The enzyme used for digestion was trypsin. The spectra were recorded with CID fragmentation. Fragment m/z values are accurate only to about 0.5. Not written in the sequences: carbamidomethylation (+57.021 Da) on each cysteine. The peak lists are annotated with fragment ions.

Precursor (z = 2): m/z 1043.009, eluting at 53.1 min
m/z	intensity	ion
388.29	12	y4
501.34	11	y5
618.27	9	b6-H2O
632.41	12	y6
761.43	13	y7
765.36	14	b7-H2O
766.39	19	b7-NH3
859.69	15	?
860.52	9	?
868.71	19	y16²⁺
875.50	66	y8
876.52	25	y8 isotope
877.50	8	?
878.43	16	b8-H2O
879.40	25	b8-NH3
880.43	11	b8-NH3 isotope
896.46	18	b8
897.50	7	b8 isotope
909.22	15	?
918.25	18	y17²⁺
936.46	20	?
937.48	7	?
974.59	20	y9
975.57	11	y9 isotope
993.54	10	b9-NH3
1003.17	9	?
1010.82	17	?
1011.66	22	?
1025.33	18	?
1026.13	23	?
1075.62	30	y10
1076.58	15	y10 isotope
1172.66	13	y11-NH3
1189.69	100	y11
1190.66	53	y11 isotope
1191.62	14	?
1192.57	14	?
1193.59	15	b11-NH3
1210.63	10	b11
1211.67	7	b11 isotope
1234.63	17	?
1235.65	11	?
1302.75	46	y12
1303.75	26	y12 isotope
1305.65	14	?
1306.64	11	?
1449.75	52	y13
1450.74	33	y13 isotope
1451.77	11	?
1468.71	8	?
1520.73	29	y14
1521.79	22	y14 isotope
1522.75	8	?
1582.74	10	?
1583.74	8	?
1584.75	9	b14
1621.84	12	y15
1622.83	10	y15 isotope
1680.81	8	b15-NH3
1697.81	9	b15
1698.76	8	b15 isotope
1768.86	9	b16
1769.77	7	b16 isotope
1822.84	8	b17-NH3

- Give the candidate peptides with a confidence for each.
  SYVNTAM(+15.99)INTVNEMLAAAR
Certainty: 0.99
Other possibilities: none

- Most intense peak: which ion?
  The peak at m/z 1189.69 comes from y11, that is, the last 11 residues (NTVNEMLAAAR), charge 1+.

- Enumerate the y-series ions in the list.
  y4, y5, y6, y7, y8, y9, y10, y11, y12, y13, y14, y15, y16 and y17.

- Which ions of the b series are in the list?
  b8, b11, b14, b15 and b16.

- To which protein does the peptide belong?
  Fe-assimilating protein 1 (h43, Q9LD42), residues 210 to 228.